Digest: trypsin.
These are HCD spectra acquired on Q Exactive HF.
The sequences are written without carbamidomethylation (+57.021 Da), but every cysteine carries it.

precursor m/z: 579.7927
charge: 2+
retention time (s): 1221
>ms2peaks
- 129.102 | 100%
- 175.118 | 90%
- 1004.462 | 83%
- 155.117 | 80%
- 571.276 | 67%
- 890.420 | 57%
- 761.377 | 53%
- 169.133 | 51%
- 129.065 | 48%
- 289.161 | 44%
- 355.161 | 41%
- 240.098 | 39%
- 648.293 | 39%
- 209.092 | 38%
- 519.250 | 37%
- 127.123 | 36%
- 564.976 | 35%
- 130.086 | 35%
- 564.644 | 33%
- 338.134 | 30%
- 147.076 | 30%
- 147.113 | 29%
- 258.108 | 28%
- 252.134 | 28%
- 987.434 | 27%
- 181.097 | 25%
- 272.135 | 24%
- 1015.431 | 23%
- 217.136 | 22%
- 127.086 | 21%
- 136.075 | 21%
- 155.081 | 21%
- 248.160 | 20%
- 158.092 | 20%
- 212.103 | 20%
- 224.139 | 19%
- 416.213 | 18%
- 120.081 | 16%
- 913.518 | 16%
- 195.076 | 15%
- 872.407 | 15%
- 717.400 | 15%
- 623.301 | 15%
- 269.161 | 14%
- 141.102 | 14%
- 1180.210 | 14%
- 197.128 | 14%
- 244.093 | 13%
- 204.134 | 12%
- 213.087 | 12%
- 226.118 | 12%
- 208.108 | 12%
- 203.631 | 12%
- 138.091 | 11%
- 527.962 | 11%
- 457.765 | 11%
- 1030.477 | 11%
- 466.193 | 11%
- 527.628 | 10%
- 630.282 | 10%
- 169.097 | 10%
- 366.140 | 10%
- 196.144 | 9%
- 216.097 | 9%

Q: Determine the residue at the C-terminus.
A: R, that is, arginine.

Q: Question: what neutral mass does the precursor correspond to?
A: 1157.571 Da, obtained as 2 × (m/z − 1.00728).

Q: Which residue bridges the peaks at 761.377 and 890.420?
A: A gap of 129.043 fits glutamate (E), residue mass 129.043.

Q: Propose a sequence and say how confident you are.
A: [Delta:H(2)C(2)]-KNELETENR (prob. 90%)

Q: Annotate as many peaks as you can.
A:
175.118,y1 +R
289.161,y2 +N
519.250,y4 +TE
648.293,y5 +E
761.377,y6 +L
890.420,y7 +E
1004.462,y8 +N
155.117,b1 +[Delta:H(2)C(2)]-K
269.161,b2 +N
158.092,y1-17
272.135,y2-17
630.282,y5-18
872.407,y7-18
987.434,y8-17
252.134,b2-17
623.301,b5-17
127.123,a1
571.276,prec-17^2+
216.097,internal-NE-28
244.093,internal-NE

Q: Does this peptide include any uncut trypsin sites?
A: 1, C-terminal to K1.

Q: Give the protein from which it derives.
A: Protein Hook homolog 3 (HOOK3, Q86VS8), residues 503 to 511.

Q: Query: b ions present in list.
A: b1 and b2.

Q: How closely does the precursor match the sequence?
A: Error in ppm: +2.7 (calculated m/z 579.7911).